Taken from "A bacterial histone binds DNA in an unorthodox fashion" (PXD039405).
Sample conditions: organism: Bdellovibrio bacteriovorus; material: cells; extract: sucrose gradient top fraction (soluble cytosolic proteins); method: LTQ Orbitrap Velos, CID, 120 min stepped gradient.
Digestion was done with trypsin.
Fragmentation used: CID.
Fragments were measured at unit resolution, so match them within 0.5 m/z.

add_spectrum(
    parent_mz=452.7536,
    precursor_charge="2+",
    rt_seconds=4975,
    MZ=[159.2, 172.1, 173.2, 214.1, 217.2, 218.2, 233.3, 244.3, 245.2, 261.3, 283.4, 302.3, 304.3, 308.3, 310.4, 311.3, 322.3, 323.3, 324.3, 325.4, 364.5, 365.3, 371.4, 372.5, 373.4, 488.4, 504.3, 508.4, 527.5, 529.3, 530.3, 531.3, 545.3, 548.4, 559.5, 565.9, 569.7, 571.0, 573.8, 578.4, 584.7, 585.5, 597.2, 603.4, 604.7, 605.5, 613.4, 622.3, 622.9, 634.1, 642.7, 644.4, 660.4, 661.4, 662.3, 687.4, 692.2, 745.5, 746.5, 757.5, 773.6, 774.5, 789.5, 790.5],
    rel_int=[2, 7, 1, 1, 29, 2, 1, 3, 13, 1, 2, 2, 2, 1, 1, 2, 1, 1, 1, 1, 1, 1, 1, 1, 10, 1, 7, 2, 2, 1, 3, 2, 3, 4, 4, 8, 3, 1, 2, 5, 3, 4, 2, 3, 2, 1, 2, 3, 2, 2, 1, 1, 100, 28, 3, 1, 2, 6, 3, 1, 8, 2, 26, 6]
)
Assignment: MIGVM(ox)IKP
Confidence: firm
Elemental formula: C40H73N9O10S2 | Calculated mass: 903.4922 Da | Precursor mass error: +0.5 ppm | Intensity explained: 69% | Bonds covered: 7 of 7 | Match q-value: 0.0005 | Precursor neutral mass: 903.493 Da | Order not shown by the fragments: none
Peaks accounted for: 660.4 y(6), 217.2 a(2), 661.4 b(6), 789.5 b(7), 245.2 b(2), 373.4 a(4), 773.6 y(7), 504.3 y(4), 790.5 b(7) isotope, 548.4 b(5), 530.3 b(5)-H2O, 662.3 b(6) isotope, 603.4 y(5), 244.3 y(2), 774.5 y(7) isotope